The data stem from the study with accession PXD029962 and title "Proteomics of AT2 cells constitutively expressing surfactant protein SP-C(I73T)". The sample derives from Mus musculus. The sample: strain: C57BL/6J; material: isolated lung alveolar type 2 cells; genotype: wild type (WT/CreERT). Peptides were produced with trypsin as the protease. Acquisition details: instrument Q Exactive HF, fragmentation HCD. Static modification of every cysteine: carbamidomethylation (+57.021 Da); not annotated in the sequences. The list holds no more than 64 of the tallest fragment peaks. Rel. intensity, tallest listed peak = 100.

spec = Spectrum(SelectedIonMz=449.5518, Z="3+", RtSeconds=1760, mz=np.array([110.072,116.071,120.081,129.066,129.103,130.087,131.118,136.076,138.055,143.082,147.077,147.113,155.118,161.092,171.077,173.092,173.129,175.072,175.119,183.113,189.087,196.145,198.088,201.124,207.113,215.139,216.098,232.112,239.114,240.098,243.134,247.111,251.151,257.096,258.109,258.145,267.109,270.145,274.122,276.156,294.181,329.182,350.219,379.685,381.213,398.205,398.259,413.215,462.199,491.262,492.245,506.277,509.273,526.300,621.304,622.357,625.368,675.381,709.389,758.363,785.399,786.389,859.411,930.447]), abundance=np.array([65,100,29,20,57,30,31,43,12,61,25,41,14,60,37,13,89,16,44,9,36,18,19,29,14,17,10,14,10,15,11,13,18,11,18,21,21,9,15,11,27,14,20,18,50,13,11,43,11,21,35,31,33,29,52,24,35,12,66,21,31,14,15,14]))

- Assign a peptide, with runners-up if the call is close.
  SSLEATHDMVTR (prob. 99%)

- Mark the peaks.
  * 175.12 = y1
* 506.28 = y4
* 621.30 = y5
* 758.36 = y6
* 379.69 = y6++
* 859.41 = y7
* 930.45 = y8
* 175.07 = b2
* 270.15 = b3-H2O
* 147.08 = a2
* 110.07 = immonium H
Probable second peptide in the scan: STSIQSFK (2+, m/z 449.24): y1 147.11, b2 189.09, y2 294.18, y3 381.21, y4 509.27, y5 622.36, y6 709.39